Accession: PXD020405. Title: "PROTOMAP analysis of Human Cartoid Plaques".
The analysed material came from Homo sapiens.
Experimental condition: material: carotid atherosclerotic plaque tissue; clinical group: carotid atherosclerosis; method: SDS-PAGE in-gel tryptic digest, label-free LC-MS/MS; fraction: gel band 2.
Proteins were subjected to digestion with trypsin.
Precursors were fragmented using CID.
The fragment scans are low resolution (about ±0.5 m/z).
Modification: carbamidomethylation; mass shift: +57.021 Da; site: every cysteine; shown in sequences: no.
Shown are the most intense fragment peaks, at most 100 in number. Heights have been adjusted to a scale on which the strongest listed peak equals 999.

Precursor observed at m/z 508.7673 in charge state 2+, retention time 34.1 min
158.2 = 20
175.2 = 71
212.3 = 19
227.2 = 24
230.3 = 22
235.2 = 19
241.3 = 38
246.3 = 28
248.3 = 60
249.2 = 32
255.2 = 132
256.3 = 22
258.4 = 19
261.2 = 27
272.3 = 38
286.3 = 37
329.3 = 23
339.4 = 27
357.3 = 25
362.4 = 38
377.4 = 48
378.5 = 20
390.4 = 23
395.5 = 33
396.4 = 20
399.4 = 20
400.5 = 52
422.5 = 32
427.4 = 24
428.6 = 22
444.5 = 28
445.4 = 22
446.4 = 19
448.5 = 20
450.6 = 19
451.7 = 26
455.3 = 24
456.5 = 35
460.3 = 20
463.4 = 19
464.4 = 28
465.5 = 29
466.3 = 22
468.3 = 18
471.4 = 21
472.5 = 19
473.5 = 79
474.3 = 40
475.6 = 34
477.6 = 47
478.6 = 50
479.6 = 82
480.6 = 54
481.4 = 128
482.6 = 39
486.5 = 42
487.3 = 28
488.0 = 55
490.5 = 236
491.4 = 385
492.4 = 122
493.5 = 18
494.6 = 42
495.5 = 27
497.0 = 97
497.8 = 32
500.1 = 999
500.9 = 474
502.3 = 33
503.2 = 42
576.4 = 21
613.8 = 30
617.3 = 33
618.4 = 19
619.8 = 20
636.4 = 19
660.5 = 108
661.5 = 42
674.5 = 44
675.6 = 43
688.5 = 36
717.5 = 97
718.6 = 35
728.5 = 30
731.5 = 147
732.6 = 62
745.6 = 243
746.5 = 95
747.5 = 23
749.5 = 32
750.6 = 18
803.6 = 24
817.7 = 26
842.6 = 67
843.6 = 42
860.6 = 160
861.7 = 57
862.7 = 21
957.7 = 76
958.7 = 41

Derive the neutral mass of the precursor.
1015.520 Da [(m/z − 1.00728) × 2].

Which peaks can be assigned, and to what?
y1+ +R	175.2
y2+ +P	272.3
y6+	660.5
y7+ +A	731.5
y8+ +E	860.6
b2+ +RE	286.3
b3+ +A	357.3
b6+ +PYG	674.5
b7+ +A	745.6
y2-NH3+	255.2
b3-H2O+	339.4
b7-NH3+	728.5
a3+	329.3
a7+	717.5
precursor-H2O++	500.1
y6+ M+1	661.5
y7+ M+1	732.6
b7+ M+1	746.5
y8+ M+1	861.7

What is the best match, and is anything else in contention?
REAPYGAPR
Probability: 0.95
Other contenders: REAYPGAPR (0.05)

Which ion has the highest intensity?
m/z 500.1 is assigned as precursor-H2O++, that is, the whole peptide after loss of water.

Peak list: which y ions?
y1, y2, y6, y7 and y8.

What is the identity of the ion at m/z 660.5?
The peak at m/z 660.5 belongs to y6+, i.e. the last 6 residues (PYGAPR), charge 1+.

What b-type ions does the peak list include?
b2, b3, b6 and b7.